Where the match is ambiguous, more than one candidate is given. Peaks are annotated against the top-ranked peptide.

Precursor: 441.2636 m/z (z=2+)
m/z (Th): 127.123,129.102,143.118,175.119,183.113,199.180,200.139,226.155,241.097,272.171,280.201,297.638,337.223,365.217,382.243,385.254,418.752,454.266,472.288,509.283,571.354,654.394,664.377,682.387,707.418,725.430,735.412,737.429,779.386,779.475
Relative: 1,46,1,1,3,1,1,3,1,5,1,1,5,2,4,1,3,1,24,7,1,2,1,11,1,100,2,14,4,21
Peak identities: 129.10 (a1); 175.12 (y1); 226.16 (a2); 272.17 (y2); 365.22 (b3-NH3); 382.24 (b3); 385.25 (y3); 454.27 (internal PKDL); 707.42 (b6); 725.43 (y6)
First choice: (cam)-VPKDLPR
Confidence: 90%
Mods: carbamidomethylation on the N-terminus
Chemical formula: C39H68N12O11
Share of listed intensity explained: 61%
Bonds covered: 5 of 6
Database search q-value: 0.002
Protein match: U3 small nucleolar RNA-associated protein 14 homolog A (LOC413758, A0A7M7MPZ0)
Neutral mass: 880.513 Da
Residues whose order the peaks leave open: P2-K3

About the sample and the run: Species sampled: Apis mellifera. Sample details: material: crude venom. Protease for the digest: trypsin. Instrument for these spectra: Q Exactive HF-X.